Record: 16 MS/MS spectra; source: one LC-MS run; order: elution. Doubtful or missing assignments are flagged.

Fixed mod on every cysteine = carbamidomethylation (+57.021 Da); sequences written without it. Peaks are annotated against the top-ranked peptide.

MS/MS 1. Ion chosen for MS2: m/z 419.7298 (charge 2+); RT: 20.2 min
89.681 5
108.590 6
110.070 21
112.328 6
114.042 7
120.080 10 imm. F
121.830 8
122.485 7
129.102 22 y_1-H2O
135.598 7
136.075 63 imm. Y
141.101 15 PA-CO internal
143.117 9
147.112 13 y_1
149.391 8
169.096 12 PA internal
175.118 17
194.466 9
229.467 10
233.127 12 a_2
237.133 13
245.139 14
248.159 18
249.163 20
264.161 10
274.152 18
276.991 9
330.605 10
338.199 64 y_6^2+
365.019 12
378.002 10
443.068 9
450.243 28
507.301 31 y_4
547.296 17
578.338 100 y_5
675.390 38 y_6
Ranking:
  YPAGFRK (confidence 0.80)
Measured neutral mass: 837.445 Da

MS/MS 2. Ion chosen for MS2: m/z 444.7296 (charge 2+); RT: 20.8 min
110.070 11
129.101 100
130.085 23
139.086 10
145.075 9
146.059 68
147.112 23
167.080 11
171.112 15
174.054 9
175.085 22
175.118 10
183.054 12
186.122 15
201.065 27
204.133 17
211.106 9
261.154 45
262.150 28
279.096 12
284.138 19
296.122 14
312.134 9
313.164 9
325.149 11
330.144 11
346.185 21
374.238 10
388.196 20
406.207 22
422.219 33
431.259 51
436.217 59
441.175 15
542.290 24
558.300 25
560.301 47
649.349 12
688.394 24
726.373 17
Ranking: no confident match
Measured neutral mass: 887.445 Da

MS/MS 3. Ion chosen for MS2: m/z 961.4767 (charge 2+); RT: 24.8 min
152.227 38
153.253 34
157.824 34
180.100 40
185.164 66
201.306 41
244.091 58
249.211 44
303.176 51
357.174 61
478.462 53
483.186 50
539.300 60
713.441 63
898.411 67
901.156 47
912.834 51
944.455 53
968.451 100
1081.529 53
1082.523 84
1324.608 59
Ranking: unknown
Measured neutral mass: 1920.939 Da

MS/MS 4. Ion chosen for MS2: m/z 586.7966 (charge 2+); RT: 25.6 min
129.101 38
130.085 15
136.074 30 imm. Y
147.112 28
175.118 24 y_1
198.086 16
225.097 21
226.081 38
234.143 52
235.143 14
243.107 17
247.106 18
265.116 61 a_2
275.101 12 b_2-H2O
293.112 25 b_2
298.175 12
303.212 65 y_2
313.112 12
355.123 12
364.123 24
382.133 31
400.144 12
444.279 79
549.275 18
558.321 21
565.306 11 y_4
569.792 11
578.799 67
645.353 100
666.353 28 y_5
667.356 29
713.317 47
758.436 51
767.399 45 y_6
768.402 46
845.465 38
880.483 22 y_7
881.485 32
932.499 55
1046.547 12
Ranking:
  EYLTTFDKR (confidence 0.95)
Molecular formula: C53H81N13O17; Theoretical neutral mass: 1171.5873 Da; Measured neutral mass: 1171.579 Da

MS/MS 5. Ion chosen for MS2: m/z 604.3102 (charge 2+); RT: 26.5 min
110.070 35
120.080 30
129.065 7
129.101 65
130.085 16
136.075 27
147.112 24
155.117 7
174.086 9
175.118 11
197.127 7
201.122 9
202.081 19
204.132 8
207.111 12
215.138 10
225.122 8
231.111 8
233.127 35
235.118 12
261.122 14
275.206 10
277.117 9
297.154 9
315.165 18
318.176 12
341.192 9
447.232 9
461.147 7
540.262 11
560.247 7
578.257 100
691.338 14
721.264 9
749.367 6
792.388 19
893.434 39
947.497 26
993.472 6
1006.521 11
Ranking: unassigned
Measured neutral mass: 1206.606 Da

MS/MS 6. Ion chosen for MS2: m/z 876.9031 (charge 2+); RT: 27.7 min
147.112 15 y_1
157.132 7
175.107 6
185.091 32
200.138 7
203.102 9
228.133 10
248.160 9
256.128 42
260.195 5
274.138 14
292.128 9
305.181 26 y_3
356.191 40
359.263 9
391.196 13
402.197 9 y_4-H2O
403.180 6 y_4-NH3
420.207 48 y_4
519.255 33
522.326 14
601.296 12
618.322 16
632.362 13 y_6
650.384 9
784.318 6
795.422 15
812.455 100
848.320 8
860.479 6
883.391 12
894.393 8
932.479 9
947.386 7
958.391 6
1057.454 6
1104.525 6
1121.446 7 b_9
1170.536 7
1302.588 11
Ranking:
  EENDQMVFQVIDTGK (confidence 0.50)
Measured neutral mass: 1751.792 Da

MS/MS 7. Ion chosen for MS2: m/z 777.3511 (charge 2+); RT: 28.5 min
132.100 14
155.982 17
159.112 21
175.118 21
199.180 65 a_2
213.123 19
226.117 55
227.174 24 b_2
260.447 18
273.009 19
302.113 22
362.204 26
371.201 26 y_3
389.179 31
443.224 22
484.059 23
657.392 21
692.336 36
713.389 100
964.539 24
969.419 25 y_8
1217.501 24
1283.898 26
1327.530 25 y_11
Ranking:
  LIENDFSGCFHSK (confidence 0.60)
Measured neutral mass: 1552.688 Da

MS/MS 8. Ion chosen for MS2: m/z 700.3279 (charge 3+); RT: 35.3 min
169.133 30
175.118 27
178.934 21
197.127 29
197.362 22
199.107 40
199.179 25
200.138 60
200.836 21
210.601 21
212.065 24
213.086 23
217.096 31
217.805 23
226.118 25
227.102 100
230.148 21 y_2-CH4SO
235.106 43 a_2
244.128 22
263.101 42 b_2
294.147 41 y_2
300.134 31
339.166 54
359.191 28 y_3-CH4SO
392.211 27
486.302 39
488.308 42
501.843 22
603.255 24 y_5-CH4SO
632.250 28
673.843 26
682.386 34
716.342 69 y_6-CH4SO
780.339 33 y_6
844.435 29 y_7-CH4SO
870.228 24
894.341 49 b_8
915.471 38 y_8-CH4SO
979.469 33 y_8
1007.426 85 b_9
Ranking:
  FDSDKADDLIAKLEDEM[Oxidation]K (confidence 0.85)
Molecular formula: C89H143N21O35S; Theoretical neutral mass: 2097.9776 Da; Measured neutral mass: 2097.962 Da

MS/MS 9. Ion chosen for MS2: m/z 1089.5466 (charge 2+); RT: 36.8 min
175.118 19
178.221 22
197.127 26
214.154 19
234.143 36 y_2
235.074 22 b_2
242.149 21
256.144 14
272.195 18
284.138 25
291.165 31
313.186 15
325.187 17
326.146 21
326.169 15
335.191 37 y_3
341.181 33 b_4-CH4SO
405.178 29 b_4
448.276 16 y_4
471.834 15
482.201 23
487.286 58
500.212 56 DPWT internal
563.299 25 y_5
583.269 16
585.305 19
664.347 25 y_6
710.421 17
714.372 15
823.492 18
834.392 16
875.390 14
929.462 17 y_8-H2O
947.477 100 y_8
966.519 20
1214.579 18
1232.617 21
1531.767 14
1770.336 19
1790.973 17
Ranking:
  M[Oxidation]SLGIKQLTQDPWTDITSK (confidence 0.90)
Molecular formula: C95H156N24O32S; Theoretical neutral mass: 2177.1038 Da; Measured neutral mass: 2177.079 Da

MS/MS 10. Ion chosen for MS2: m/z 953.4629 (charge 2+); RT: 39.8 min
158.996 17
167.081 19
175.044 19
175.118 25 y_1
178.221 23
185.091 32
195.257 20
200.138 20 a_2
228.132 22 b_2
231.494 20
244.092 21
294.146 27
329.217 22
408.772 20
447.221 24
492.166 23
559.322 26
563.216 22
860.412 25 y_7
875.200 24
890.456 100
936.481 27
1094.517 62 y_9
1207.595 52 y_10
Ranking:
  NLDNEIISFSENINQR (confidence 0.90)
Molecular formula: C80H128N24O30; Theoretical neutral mass: 1904.9228 Da; Measured neutral mass: 1904.911 Da

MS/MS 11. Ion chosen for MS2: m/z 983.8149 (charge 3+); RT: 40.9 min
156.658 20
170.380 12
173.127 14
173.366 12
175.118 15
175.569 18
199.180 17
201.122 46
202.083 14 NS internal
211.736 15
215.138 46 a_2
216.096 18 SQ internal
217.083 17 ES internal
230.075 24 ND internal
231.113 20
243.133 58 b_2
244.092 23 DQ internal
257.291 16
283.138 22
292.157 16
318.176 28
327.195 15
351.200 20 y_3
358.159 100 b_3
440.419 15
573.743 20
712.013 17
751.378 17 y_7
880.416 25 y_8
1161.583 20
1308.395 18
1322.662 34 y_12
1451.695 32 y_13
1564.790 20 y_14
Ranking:
  LEDINDQAMIEILESQKVEANSQFGK (confidence 0.90)
Molecular formula: C126H205N33O46S; Theoretical neutral mass: 2948.4437 Da; Measured neutral mass: 2948.423 Da

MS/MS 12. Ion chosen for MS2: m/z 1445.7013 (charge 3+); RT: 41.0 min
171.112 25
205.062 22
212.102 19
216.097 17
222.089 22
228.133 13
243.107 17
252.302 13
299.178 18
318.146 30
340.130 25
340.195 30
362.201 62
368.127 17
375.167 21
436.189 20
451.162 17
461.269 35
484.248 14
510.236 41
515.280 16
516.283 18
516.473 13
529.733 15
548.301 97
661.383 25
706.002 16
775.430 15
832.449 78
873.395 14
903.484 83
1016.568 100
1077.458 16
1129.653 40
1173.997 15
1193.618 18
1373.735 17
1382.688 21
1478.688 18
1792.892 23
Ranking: unknown
Measured neutral mass: 4334.082 Da

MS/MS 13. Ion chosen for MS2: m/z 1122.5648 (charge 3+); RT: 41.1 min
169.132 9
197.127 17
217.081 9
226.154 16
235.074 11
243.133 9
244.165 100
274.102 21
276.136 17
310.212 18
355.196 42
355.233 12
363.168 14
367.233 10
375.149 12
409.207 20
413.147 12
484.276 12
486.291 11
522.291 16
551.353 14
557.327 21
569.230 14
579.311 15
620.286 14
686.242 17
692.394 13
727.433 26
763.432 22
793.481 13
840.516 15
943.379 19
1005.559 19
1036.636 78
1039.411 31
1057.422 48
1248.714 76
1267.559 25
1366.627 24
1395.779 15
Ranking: no reliable match
Measured neutral mass: 3364.673 Da

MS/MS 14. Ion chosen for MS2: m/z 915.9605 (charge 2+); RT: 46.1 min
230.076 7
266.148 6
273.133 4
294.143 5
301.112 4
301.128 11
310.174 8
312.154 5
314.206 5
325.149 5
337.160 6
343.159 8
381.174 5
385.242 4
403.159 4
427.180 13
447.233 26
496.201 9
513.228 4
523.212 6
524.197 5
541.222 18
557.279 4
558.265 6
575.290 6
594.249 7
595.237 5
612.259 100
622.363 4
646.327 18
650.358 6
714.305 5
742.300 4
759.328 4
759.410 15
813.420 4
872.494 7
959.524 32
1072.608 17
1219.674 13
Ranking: no reliable match
Measured neutral mass: 1829.906 Da

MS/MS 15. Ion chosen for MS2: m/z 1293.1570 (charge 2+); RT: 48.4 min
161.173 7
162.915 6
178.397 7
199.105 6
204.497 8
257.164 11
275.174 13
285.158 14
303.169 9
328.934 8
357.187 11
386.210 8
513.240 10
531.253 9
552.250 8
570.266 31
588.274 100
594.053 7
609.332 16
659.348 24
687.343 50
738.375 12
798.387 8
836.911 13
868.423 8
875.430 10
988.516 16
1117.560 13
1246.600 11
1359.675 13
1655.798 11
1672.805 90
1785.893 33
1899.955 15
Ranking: no reliable match
Measured neutral mass: 2584.299 Da

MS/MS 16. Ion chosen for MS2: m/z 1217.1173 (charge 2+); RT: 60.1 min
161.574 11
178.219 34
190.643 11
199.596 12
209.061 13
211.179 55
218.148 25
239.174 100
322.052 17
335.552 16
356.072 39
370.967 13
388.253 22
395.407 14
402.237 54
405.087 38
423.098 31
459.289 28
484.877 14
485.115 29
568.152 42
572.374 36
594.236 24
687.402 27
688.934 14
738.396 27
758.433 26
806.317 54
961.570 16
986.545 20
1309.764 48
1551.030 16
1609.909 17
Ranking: unassigned
Measured neutral mass: 2432.220 Da

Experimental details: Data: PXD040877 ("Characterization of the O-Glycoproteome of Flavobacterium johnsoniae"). The sample was sourced from Flavobacterium johnsoniae UW101. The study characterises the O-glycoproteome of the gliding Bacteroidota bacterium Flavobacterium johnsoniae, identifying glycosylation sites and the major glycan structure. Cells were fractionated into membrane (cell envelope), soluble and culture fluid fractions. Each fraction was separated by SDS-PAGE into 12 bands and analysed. Experimental condition: strain: UW101; material: soluble fraction; extract: SDS-PAGE gel bands, trypsin digest. Protein digestion was performed with trypsin. Measured on Orbitrap Fusion Lumos.